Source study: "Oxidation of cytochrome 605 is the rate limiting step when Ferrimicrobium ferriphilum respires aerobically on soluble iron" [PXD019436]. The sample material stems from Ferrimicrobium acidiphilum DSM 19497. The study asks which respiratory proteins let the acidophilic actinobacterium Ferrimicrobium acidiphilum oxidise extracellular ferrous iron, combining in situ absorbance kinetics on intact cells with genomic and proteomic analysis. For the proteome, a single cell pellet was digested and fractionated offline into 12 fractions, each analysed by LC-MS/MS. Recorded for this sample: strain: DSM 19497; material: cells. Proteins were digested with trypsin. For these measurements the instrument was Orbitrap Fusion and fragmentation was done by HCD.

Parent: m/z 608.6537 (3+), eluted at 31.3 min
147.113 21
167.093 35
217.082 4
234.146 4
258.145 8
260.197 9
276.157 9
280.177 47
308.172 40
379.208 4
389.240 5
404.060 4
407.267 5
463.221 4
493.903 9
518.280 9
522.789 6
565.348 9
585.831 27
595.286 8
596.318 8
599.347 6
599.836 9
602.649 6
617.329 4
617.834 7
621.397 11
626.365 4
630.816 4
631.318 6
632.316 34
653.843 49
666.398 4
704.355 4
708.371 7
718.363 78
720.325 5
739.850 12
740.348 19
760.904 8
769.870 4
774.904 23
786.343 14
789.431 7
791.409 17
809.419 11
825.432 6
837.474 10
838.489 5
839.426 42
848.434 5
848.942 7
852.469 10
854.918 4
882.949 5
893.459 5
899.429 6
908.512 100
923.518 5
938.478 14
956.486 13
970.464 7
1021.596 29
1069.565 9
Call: RRPYC(+57.02)VVLFDEIEK (0.99)
Chemical formula: C82H130N22O23S
Monoisotopic mass: 1822.9400 Da
Precursor mass error: -0.4 ppm
Matched intensity: 30%
Species: Ferrimicrobium acidiphilum
Precursor neutral mass: 1822.939 Da
Order not fixed by the main ion series: R1-V7
Marked peaks: 147.113 is y1, 276.157 is y2, 389.240 is y3, 518.280 is y4, 893.459 is y7, 522.789 is b8^2+, 596.318 is b9^2+, 653.843 is b10^2+, 718.363 is b11^2+, 774.904 is b12^2+, 839.426 is b13^2+, 258.145 is y2-H2O, 825.432 is y13-H2O^2+, 602.649 is precursor-H2O^3+
Likely also present: HLDAGYELAWTPHLAK, charge 3, m/z 607.98; its peaks: 565.348 is y5, 666.398 is y6, 786.343 is b7, 852.469 is y7, 899.429 is b8, 970.464 is b9